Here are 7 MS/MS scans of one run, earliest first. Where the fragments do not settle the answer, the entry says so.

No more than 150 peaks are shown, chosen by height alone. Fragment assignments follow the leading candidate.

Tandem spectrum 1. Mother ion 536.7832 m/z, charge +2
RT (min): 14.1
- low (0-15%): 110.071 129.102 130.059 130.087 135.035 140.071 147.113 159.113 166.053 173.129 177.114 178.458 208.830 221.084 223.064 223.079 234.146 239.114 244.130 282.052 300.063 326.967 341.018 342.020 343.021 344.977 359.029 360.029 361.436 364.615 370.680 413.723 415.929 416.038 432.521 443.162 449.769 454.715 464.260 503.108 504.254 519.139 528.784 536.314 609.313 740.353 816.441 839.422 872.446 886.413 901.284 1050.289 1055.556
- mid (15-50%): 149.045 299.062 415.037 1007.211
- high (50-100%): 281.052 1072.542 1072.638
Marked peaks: 147.113 = y1 +K, 234.146 = y2 +S, 464.260 = y4 +MV, 872.446 = y7 +HRD, 609.313 = b5, 740.353 = b6 +M, 370.680 = b6++, 839.422 = b7 +V, 129.102 = y1-H2O, 130.087 = y1-NH3, 173.129 = a2, 110.071 = Imm-H
Peptide matches:
  SIHRDMVSK (90%)
Molecular formula: C44H77N15O14S; Cleavages seen: 5 of 8; From protein: Kelch-like protein 25 (KLHL25, Q9H0H3); Species: Homo sapiens

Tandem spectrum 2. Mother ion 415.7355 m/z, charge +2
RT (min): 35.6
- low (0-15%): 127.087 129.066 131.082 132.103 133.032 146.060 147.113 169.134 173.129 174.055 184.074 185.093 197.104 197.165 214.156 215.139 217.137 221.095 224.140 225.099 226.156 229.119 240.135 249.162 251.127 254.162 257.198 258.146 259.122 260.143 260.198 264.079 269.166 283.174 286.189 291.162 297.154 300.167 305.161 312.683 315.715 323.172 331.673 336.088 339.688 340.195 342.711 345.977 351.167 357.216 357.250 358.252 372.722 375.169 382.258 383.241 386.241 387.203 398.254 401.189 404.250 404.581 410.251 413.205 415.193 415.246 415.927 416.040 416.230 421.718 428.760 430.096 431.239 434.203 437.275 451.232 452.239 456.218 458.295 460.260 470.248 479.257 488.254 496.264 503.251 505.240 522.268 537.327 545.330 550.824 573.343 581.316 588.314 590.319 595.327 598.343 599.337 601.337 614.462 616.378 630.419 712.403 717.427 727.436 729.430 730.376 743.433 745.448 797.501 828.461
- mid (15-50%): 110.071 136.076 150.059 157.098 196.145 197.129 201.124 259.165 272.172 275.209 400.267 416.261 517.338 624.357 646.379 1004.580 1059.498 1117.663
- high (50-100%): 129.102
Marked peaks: 132.103 = y1 +L, 260.198 = y2 +K, 357.250 = y3 +P, 458.295 = y4 +T, 545.330 = y5 +S, 646.379 = y6 +T, 743.433 = y7 +P, 185.093 = b2 +SP, 157.098 = a2, 258.146 = a3, 358.252 = y3 isotope
Peptide matches:
  SPTSTPKL (90%)
  SPEIEKK (5%)
The fragments do not clearly separate these candidates.
Molecular formula: C36H63N9O13; Cleavages seen: 7 of 7; From protein: Influenza virus NS1A-binding protein (IVNS1ABP, Q9Y6Y0); Species: Homo sapiens
Likely co-fragmented peptide: KIMKDILEKK (3+), giving 147.113 = y1, 275.209 = y2, 404.250 = y3, 517.338 = y4, 630.419 = y5, 729.430 = b6, 745.448 = y6, 1004.580 = y8, 1117.663 = y9

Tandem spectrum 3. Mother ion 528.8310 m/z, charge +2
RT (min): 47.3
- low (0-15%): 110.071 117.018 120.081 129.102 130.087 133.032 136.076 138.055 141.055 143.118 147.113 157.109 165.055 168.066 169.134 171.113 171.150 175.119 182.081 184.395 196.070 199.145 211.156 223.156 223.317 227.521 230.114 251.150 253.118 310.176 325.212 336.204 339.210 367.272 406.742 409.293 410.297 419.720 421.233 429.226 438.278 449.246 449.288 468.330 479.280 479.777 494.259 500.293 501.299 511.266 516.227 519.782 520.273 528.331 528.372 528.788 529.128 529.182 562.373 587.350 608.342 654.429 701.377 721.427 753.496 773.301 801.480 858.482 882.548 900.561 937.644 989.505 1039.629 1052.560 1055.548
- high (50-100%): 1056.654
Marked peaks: 175.119 = y1 +R, 587.350 = y5, 801.480 = y7 +IT, 900.561 = y8 +V, 654.429 = b6, 753.496 = b7 +V, 882.548 = b8 +E, 157.109 = y1-H2O, 1056.654 = precursor
Peptide matches:
  RVITALVER (45%)
  none of these (55%)
Likely co-fragmented peptide: VVHLIKNAY (2+), giving 182.081 = y1, 199.145 = b2, 253.118 = y2, 336.204 = b3, 449.288 = b4, 562.373 = b5, 608.342 = y5, 721.427 = y6, 858.482 = y7

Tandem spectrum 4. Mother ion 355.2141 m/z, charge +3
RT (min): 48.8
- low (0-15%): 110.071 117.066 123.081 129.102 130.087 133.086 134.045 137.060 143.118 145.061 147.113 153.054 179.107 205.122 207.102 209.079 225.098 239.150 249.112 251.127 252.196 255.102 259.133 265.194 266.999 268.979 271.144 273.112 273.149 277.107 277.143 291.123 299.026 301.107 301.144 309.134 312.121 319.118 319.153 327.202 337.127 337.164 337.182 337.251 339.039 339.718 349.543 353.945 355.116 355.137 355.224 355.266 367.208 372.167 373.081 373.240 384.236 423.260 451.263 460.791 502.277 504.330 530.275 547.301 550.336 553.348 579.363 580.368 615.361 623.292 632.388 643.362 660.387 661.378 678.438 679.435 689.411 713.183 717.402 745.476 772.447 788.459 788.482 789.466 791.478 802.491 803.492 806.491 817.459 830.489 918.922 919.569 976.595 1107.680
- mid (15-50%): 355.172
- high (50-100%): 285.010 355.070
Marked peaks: 147.113 = y1 +K, 423.260 = y3 +YL, 579.363 = y4 +R, 678.438 = y5 +V, 339.718 = y5++, 806.491 = y6 +Q, 919.569 = y7 +I, 976.595 = y8 +G, 145.061 = b2 +SG, 129.102 = y1-H2O, 130.087 = y1-NH3, 789.466 = y6-NH3, 117.066 = a2, 349.543 = precursor-NH3+++, 384.236 = int QVR, 547.301 = int QVRY, 580.368 = y4 isotope, 679.435 = y5 isotope
Peptide matches:
  SGIQVRYLK (99%)
Molecular formula: C48H82N14O13; Cleavages seen: 7 of 8; From protein: AP-1 complex subunit mu-1 (AP1M1, Q9BXS5); Species: Homo sapiens

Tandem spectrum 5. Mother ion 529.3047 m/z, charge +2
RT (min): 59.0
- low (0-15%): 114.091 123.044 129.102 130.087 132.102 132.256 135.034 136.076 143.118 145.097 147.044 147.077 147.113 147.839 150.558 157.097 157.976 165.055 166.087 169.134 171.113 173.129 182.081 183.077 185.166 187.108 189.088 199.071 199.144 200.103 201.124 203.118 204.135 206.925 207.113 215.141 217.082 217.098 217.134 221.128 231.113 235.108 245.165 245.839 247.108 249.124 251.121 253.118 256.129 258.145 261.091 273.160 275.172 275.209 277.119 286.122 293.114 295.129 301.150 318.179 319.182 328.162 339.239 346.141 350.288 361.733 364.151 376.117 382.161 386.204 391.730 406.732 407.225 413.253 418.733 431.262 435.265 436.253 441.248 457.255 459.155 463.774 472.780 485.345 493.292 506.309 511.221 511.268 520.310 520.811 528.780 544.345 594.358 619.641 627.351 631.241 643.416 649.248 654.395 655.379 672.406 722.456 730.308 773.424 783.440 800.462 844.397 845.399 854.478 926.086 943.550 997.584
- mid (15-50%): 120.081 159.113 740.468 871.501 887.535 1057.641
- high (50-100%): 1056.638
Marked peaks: 147.113 = y1 +K, 204.135 = y2 +G, 318.179 = y3 +N, 431.262 = y4 +L, 544.345 = y5 +L, 672.406 = y6 +Q, 800.462 = y7 +Q, 871.501 = y8 +A, 436.253 = y8++, 187.108 = b2 +SV, 258.145 = b3 +A, 386.204 = b4 +Q, 627.351 = b6 +QL, 854.478 = b8 +LN, 129.102 = y1-H2O, 130.087 = y1-NH3, 301.150 = y3-NH3, 413.253 = y4-H2O, 655.379 = y6-NH3, 783.440 = y7-NH3, 159.113 = a2, 328.162 = int AQQ, 441.248 = int AQQL, 319.182 = y3 isotope
Peptide matches:
  SVAQQLLNGK (99%)
Molecular formula: C45H80N14O15; Cleavages seen: 8 of 9; From protein: Lysine-specific demethylase 5B (KDM5B, Q9UGL1); Species: Homo sapiens

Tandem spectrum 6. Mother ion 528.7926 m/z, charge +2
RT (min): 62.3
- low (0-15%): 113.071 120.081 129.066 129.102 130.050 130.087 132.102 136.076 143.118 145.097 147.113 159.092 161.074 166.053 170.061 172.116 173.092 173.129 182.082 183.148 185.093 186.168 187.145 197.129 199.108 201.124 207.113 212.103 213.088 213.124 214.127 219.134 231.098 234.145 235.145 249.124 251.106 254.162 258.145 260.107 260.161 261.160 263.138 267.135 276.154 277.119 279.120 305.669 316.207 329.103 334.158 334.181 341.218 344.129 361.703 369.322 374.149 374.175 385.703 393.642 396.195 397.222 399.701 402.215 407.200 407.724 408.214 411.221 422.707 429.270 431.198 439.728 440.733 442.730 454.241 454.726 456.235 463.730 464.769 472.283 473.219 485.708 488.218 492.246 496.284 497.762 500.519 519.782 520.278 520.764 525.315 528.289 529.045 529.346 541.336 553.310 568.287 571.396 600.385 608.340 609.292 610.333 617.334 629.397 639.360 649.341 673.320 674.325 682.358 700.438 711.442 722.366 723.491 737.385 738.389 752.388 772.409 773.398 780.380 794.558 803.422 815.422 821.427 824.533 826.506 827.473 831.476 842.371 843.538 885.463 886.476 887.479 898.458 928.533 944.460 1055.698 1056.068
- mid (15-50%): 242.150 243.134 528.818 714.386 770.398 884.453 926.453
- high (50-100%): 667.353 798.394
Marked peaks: 147.113 = y1 +K, 276.154 = y2 +E, 407.200 = y3 +M, 520.278 = y4 +L, 617.334 = y5 +P, 714.386 = y6 +P, 827.473 = y7 +L, 928.533 = y8 +T, 464.769 = y8++, 129.102 = y1-H2O, 130.087 = y1-NH3, 258.145 = y2-H2O, 212.103 = b2-H2O, 213.088 = b2-NH3, 519.782 = precursor-H2O++
Peptide matches:
  QTLPPLMEK (90%)
Molecular formula: C47H81N11O14S; Cleavages seen: 8 of 8; From protein: Heparanase (HPSE, Q9Y251); Species: Homo sapiens

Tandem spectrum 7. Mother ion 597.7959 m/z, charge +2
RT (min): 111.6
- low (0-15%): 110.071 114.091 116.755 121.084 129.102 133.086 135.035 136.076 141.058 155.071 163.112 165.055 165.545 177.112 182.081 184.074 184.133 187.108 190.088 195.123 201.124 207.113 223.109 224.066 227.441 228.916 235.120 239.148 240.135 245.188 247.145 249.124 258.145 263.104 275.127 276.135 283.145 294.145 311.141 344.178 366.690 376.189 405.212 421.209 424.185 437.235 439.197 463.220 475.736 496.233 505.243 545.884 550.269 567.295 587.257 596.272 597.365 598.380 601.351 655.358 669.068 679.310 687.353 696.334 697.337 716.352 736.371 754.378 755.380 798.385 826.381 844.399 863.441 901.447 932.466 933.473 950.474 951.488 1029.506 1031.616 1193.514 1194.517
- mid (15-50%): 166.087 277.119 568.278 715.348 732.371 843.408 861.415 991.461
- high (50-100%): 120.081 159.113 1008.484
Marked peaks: 166.087 = y1 +F, 294.145 = y2 +Q, 732.371 = y5 +KYF, 366.690 = y5++, 861.415 = y6 +E, 1008.484 = y7 +F, 187.108 = b2 +SV, 463.220 = b4 +FE, 754.378 = b6 +KY, 901.447 = b7 +F, 1029.506 = b8 +Q, 276.135 = y2-H2O, 277.119 = y2-NH3, 424.185 = y3-NH3, 587.257 = y4-NH3, 715.348 = y5-NH3, 843.408 = y6-H2O, 991.461 = y7-NH3, 496.233 = y7-NH3++, 736.371 = b6-H2O, 159.113 = a2, 240.135 = int EK-H2O, 247.145 = int VF, 258.145 = int EK, 283.145 = int YF-CO, 311.141 = int YF, 376.189 = int VFE, 405.212 = int FEK, 421.209 = int EKY, 439.197 = int YFQ, 567.295 = int KYFQ, 568.278 = int FEKY, 120.081 = Imm-F, 136.076 = Imm-Y, 121.084 = Imm-F isotope, 716.352 = y5-NH3 isotope, 755.380 = b6 isotope
Peptide matches:
  SVFEKYFQF (99%)
Molecular formula: C60H79N11O15; Cleavages seen: 6 of 8; From protein: Actin-related protein 2/3 complex subunit 2 (ARPC2, O15144); Species: Homo sapiens

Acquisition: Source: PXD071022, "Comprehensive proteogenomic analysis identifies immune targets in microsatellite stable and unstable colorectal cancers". Biological source: Homo sapiens. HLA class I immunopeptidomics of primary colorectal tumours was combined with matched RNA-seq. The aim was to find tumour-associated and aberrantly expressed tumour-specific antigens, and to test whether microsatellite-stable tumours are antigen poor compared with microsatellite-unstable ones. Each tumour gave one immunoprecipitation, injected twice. Sample details: material: primary tumor tissue (colon); clinical group: colorectal adenocarcinoma; extract: HLA class I peptides (W6/32 immunoprecipitation). The peptides were analyzed without enzymatic digestion. Instrument used: Orbitrap Ascend.